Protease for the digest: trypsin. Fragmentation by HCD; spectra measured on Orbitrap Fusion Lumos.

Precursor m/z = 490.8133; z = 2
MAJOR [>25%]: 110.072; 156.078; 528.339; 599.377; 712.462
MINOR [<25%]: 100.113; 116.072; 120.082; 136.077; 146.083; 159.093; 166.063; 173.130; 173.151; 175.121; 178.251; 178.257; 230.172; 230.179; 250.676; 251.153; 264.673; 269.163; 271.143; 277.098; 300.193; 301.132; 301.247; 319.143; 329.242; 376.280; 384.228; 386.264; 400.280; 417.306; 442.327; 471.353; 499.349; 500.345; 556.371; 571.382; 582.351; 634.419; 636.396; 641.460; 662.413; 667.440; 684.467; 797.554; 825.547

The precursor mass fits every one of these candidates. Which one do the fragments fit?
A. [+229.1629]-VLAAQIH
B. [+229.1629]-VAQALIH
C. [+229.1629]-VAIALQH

Best fit: B

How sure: very strong
Peak identities:
* 156.08 = y1
* 599.38 = b4
* 528.34 = b3
* 110.07 = imm H
* 712.46 = b5
* 329.24 = b1
* 400.28 = b2
* 230.17 = tag ion
* 571.38 = a4
* 684.47 = a5
* 269.16 = y2
* 301.25 = a1
* 500.35 = a3
* 825.55 = b6
* 251.15 = y2-H2O
* 271.14 = internal-AQA
* 797.55 = a6
* 582.35 = b4-NH3
* 384.23 = internal-AQAL